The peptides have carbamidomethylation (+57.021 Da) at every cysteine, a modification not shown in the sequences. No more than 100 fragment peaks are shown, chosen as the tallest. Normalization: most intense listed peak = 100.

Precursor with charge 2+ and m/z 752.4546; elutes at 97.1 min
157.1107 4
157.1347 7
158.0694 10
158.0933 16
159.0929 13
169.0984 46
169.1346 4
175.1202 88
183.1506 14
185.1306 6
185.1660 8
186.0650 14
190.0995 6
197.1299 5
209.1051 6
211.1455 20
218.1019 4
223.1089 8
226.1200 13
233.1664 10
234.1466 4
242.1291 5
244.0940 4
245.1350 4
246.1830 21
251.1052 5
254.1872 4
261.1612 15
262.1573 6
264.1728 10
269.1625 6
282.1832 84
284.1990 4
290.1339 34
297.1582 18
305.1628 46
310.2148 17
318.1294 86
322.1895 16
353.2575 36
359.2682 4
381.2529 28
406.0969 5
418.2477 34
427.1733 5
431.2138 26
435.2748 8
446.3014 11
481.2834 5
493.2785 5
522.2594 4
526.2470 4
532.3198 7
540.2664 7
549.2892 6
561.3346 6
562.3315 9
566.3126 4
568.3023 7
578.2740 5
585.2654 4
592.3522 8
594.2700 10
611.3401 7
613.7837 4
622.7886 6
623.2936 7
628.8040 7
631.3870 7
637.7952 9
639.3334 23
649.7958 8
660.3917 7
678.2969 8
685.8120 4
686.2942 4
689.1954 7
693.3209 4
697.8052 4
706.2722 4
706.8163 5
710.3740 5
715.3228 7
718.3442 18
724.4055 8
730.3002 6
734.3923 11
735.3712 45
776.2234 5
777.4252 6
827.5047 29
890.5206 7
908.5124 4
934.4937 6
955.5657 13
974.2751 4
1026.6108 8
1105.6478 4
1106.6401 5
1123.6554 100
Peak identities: 234.1466 = y2 +SK; 631.3870 = y6; 827.5047 = y8 +PV; 955.5657 = y10 +GA; 1026.6108 = y11 +A; 1123.6554 = y12 +P; 562.3315 = y12++; 169.0984 = b2 +AP; 282.1832 = b3 +L; 381.2529 = b4 +V; 1105.6478 = y12-H2O; 264.1728 = b3-H2O; 254.1872 = a3; 353.2575 = a4; 226.1200 = int. PAG; 297.1582 = int. PAGA; 310.2148 = int. PLV; 481.2834 = int. PVVNA; 493.2785 = int. PAGAPV
ID: APLVPAGAPVVNALSK
Match probability: 99%
PTMs: none
Chemical formula: C69H118N18O19
Calculated monoisotopic mass: 1502.8821 Da
Share of listed intensity explained: 33%
Protein: Inositol-3-phosphate synthase (101745369, A0A8R1WFZ9)
Taxon: Bombyx mori
Order not fixed by the main ion series: A1-P2, G7-A8, P9-V10, V11-L14, S15-K16

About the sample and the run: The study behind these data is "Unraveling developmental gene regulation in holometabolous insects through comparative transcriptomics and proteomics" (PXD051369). Derived from Bombyx mori. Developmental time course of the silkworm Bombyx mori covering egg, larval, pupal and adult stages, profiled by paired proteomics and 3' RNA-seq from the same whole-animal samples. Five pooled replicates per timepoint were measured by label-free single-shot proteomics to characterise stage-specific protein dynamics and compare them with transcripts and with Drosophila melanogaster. Sample details: material: whole animal; time: egg, freshly laid (white); stage: egg. The digestion used trypsin. The instrument in this experiment was Orbitrap Exploris 480; ions were fragmented by HCD.